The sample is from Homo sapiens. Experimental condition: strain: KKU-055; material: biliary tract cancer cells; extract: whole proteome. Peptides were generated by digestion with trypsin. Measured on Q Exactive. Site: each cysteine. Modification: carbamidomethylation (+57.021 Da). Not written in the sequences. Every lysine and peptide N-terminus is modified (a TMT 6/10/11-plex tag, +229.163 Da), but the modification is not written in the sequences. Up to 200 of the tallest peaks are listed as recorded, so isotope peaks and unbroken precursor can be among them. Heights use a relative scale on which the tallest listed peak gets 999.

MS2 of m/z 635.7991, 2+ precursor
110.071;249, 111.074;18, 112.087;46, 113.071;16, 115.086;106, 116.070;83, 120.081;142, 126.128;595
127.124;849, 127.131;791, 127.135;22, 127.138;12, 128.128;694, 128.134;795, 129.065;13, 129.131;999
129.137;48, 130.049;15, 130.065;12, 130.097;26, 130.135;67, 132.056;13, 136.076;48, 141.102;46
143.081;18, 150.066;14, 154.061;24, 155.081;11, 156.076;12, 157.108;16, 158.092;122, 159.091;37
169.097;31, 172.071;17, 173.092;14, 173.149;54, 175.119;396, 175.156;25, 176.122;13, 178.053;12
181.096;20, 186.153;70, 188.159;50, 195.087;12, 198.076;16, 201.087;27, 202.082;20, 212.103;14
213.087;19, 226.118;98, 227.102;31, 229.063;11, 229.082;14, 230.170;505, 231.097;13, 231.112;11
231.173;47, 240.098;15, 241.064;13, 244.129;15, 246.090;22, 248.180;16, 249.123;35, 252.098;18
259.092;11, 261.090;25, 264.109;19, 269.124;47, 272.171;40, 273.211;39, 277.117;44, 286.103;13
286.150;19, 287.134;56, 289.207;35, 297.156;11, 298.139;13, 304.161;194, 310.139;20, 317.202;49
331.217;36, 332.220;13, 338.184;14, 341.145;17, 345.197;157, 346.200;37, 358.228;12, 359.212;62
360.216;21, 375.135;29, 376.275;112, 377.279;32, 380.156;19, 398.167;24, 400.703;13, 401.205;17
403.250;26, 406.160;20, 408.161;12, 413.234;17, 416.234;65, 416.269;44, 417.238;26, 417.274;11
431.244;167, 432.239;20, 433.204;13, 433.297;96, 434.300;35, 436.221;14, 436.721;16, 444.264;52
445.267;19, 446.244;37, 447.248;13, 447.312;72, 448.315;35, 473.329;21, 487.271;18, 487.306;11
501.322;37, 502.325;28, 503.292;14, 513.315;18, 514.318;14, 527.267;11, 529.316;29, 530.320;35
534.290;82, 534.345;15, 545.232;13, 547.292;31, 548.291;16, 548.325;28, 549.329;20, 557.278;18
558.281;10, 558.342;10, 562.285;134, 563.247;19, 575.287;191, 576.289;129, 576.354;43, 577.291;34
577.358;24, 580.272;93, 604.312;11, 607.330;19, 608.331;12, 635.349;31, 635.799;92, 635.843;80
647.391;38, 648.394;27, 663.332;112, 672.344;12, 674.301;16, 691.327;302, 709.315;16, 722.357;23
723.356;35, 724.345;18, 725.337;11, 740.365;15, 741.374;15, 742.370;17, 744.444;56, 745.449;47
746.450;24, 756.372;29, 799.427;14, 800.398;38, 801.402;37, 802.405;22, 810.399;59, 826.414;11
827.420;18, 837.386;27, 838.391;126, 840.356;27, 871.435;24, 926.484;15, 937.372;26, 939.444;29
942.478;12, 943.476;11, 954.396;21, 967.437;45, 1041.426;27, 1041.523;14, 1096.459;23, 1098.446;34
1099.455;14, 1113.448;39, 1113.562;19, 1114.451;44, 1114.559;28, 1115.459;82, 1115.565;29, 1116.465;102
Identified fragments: y1 +R (175.119), y2 +E (304.161), y3 +E (433.204), y4 +F (580.272), y5 +E (709.315), y6 +M (840.356), y7 +N (954.396), b1 +S (317.202), b2 +N (431.244), b3 +M (562.285), b4 +E (691.327), b5 +F (838.391), b6 +E (967.437), y1-H2O (157.108), y1-NH3 (158.092), y2-H2O (286.150), y2-NH3 (287.134), y4-NH3 (563.247), y7-NH3 (937.372), b2-H2O (413.234), b4-NH3 (674.301), a1 (289.207), a2 (403.250), a3 (534.290), a4 (663.332), a5 (810.399), a6 (939.444), precursor++ (635.799), internal NME (375.135), internal EFE (406.160), internal MEF (408.161), R-NH3 immonium (112.087), F immonium (120.081), cleaved tag (230.170), reporter (126.128), reporter (127.124), reporter (127.131), reporter (127.135), reporter (127.138), reporter (128.128), reporter (128.134), reporter (129.131), reporter (129.137), reporter (130.135), y1 M+1 (176.122), cleaved tag M+1 (231.173)
Interpretation: SNMEFEER, 99%
Mods: only the fixed ones; Error: -2.0 ppm; Matched intensity: 62%; Bond coverage: 7 of 7; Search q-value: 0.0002; From protein: High mobility group protein 20A (HMG20A, Q9NP66); Location: 242-249; Species: Homo sapiens; Order taken from the database: none